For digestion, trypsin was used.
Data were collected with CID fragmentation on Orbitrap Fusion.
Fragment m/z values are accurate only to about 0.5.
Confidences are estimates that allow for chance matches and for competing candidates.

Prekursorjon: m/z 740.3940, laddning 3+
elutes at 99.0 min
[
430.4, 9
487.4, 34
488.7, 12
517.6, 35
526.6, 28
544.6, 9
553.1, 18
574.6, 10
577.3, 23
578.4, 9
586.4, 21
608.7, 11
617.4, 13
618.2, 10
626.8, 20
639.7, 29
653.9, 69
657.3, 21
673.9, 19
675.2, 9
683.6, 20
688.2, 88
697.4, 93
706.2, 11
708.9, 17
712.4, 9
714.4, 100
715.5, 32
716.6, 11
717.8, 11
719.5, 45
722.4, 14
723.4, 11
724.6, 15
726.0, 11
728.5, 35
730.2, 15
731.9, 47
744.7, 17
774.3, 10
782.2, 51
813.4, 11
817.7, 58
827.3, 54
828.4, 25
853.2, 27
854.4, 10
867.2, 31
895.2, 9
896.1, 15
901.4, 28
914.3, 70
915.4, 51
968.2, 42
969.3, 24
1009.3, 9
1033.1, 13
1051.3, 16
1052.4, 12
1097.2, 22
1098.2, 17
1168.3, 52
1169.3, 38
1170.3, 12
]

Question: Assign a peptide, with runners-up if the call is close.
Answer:
* (+229.16)-AYLYIDEAHSIGAVGPTGR, 99%

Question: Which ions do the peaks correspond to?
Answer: y5 at 487.4 | y11^2 at 526.6 | b3 at 577.3 | b3 M+1 at 578.4 | y7 at 657.3 | y14^2 at 683.6 | b10^2 at 697.4 | y8 at 714.4 | y8 M+1 at 715.5 | b12^2 at 782.2 | b13^2 at 817.7 | y9 at 827.3 | y9 M+1 at 828.4 | b5 at 853.2 | b14^2 at 867.2 | b15^2 at 895.2 | y10 at 914.3 | y10 M+1 at 915.4 | b6 at 968.2 | b6 M+1 at 969.3 | y11 at 1051.3 | y11 M+1 at 1052.4 | b7 at 1097.2 | b7 M+1 at 1098.2 | b8 at 1168.3 | b8 M+1 at 1169.3